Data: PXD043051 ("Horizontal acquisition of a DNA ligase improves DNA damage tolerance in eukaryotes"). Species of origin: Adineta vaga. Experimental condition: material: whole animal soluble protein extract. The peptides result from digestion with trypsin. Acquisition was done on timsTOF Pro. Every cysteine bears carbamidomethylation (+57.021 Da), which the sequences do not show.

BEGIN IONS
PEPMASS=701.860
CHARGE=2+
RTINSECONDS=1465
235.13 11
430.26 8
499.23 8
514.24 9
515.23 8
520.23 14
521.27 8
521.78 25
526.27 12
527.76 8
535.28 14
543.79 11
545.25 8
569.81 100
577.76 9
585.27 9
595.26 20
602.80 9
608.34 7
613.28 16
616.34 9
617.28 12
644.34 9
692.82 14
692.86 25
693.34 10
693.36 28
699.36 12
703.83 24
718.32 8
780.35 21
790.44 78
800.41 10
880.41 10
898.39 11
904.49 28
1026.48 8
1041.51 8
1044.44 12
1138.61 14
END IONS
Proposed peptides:
#1 YTPHNPGNYVIK | 90%
Mods: none
Molecular formula: C65H95N17O18
Monoisotopic mass: 1401.7041 Da
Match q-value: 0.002
Observed mass: 1401.705 Da
Peak assignments: b4 at 499.23, y9(2+) at 521.27, y10(2+) at 569.81, b5-18 at 595.26, b5 at 613.28, internal-PHNPGN at 617.28, internal-PGNYVI at 644.34, precursor-18(2+) at 692.86, precursor-17(2+) at 693.34, precursor-18(2+) 13C at 693.36, y7 at 790.44, y8 at 904.49, b9 at 1044.44, y10 at 1138.61